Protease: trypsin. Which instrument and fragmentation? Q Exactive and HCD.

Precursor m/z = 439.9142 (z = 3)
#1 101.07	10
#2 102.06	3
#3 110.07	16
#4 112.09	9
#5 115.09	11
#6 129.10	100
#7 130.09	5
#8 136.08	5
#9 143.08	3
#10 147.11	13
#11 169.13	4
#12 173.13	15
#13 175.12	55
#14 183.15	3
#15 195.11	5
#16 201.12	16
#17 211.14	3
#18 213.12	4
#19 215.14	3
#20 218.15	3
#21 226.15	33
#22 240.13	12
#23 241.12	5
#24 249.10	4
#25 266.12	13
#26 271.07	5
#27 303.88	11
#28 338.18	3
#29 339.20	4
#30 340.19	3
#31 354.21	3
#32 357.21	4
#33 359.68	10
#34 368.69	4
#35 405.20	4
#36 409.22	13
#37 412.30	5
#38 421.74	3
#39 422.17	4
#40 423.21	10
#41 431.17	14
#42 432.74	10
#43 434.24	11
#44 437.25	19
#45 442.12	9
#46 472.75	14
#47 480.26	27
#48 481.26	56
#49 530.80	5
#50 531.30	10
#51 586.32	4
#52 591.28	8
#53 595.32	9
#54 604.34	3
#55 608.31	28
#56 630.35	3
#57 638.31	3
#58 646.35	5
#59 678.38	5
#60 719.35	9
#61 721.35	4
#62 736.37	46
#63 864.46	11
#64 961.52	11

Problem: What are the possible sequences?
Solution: KEVPKQQAAYR
Posterior probability: 99%
Next best: nothing close

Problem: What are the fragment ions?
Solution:
imm(Q)	101.07
imm(E)	102.06
imm(R-NH3)	112.09
int AA-CO	115.09
imm(Y)	136.08
int AA	143.08
y1	175.12
int PK	226.15
b2-H2O	240.13
b2-NH3	241.12
y2	338.18
b3-H2O	339.20
b3-NH3	340.19
int PKQ	354.21
b3	357.21
y6^2	368.69
y3	409.22
y7^2	432.74
precursor-NH3^3	434.24
y8-NH3^2	472.75
y4	480.26
y8^2	481.26
y9^2	530.80
y10-H2O^2	586.32
y5-NH3	591.28
y10^2	595.32
y5	608.31
y6-NH3	719.35
y6	736.37
y7	864.46
y8	961.52

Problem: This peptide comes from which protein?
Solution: Protein RCC2 (RCC2, Q9P258), residues 120 to 130.

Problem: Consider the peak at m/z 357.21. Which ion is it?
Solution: m/z 357.21 represents b3, namely the first 3 residues (KEV), charge 1+.

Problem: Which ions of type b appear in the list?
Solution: b3.